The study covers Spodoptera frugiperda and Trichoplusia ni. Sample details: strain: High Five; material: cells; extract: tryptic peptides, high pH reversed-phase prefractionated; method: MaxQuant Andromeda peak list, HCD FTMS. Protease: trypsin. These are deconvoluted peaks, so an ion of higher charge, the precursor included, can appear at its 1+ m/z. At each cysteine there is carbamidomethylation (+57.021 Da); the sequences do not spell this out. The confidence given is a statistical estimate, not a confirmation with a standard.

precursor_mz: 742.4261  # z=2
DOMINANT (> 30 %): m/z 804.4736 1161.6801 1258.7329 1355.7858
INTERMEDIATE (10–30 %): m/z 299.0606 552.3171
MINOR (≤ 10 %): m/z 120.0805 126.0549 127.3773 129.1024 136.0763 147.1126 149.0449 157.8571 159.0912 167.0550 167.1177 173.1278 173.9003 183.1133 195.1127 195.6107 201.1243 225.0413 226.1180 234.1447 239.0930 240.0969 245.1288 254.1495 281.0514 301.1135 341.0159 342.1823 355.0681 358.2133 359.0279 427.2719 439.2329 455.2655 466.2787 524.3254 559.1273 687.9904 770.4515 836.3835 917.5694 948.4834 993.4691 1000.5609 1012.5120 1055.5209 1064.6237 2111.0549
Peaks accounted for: imm. F 120.08; int(PP-CO) 167.12; int(PP) 195.11; b3 226.12; int(PF) 245.13; int(PPF) 342.18; int(PFI) 358.21; int(PPPF) 439.23; int(PPFI) 455.27; y4 466.28; int(PPPFI) 552.32; y8 804.47; b11-H2O 1000.56; y10 1064.62; y11 1161.68; y12 1258.73; y13 1355.79
Possible peptides:
  GAPPPFIPGALPPPR	firm
PTMs: none; Formula: C72H110N18O16; Intensity explained: 76%; Cleavages seen: 6 of 14; Protein match: E3 ubiquitin-protein ligase RBBP6 isoform X1 (LOC113491973, A0A7E5V9P8); Measured neutral mass: 1482.838 Da; Order not shown by the fragments: G1-A2, F6-I7, P8-L11, P12-R15